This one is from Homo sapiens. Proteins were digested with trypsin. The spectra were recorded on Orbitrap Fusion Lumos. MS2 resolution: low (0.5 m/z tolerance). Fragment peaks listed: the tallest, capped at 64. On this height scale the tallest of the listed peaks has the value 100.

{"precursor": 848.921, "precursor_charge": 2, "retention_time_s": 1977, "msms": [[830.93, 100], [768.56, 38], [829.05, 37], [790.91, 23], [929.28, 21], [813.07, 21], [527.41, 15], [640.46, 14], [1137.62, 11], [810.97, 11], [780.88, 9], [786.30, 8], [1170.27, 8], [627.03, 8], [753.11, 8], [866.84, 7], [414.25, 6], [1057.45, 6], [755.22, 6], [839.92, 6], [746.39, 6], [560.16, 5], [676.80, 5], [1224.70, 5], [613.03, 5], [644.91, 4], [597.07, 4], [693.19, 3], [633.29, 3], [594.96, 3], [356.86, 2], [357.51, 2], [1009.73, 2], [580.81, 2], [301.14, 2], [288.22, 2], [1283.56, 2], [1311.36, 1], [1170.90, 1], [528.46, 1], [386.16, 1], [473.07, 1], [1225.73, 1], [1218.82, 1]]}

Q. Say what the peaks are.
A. y(4) (473.07), y(5) +S (560.16), y(9) (929.28), y(10) +Q (1057.45), y(11) +L (1170.27), b(2) +[TMT6plex]-AL (414.25), b(3) +L (527.41), b(4) +L (640.46), b(5) +Q (768.56), b(8) +GPS (1009.73), b(9) +Q (1137.62), b(10) +S (1224.70), y(3)-H3PO4 (288.22), parent-H2O^2+ (839.92), b(3) isotope (528.46), b(10) isotope (1225.73)

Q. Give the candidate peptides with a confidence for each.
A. [TMT6plex]-ALLLQGPSQSSS[Phospho]EA (probable, 95%) / [TMT6plex]-ALLLQGPSQSS[Phospho]SEA (outside chance, 5%)
The doubt is over which residue is modified.

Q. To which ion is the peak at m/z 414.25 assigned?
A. The ion b(2) accounts for m/z 414.25: the first 2 residues (AL), charge 1+.

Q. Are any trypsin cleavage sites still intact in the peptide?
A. Zero missed sites.

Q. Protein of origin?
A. Regulator of G-protein signaling 19 (RGS19, P49795), residues 204 to 217.

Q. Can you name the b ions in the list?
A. b2, b3, b4, b5, b8, b9 and b10.